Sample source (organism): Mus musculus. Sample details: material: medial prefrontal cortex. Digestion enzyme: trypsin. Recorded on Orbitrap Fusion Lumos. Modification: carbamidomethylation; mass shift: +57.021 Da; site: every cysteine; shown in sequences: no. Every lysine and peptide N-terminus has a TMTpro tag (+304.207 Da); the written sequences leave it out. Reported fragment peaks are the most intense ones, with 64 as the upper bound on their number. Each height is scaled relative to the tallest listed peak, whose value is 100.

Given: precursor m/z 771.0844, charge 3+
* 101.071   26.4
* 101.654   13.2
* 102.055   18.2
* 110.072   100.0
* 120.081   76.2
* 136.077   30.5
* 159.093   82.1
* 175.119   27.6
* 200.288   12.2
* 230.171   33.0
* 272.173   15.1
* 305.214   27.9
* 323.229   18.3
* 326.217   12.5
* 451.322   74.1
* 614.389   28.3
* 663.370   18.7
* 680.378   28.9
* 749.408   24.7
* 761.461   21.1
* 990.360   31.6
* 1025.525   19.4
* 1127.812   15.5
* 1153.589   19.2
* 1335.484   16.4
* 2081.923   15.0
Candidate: DELSFEQFHLFYK 99%
Modifications: only the fixed ones
Formula: C98[13C]14H161N19[15N]4O29
Share of listed intensity explained: 54%
From protein: 1-phosphatidylinositol 4,5-bisphosphate phosphodiesterase gamma-2 (Plcg2, Q8CIH5)
Position in protein: 195-207
Species: Mus musculus
Neutral mass: 2310.231 Da
Residues whose order the peaks leave open: D1-S4, F5-E6, F8-L10
Annotation: 101.071 is Imm-Q, 102.055 is Imm-E, 110.072 is Imm-H, 120.081 is Imm-F, 136.077 is Imm-Y, 451.322 is y1, 614.389 is y2, 749.408 is b4, 761.461 is y3, 1025.525 is b6, 1153.589 is b7